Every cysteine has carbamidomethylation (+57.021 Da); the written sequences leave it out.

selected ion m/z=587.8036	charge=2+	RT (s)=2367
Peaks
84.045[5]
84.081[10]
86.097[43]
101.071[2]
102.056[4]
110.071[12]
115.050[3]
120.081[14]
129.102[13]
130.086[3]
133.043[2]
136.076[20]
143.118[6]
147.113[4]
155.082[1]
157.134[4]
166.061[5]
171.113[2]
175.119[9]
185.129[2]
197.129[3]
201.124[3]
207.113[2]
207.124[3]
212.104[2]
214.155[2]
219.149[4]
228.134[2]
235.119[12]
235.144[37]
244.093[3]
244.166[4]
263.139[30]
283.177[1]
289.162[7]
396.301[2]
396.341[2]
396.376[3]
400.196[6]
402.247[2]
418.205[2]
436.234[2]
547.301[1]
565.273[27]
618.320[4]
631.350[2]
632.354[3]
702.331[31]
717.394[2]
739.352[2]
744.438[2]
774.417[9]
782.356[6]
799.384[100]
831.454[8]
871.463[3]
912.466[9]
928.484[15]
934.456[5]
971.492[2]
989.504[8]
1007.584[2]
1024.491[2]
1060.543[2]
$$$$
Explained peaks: y1 175.12, y2 289.16, y3 418.21, y4 565.27, y5 702.33, y6 799.38, y6^2 400.20, y7 912.47, b2 263.14, y6-NH3 782.36, a2 235.14, internal PH-CO 207.12, internal PH 235.12, internal EN 244.09, imm(E-H2O) 84.05, imm(L/I) 86.10, imm(E) 102.06, imm(H) 110.07, imm(F) 120.08, imm(Y) 136.08
Matches:
1. VYIPHFENR: 99%
PTMs: none; Elemental formula: C55H79N15O14; Theoretical neutral mass: 1173.5931 Da; Matched intensity: 70%; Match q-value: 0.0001; Neutral mass: 1173.593 Da; Residues whose order the peaks leave open: V1-Y2

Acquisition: Species of origin: Schistosoma mansoni. Sample details: material: esophageal fragment; time: adult, 45 days after mouse infection. Proteolysis: trypsin.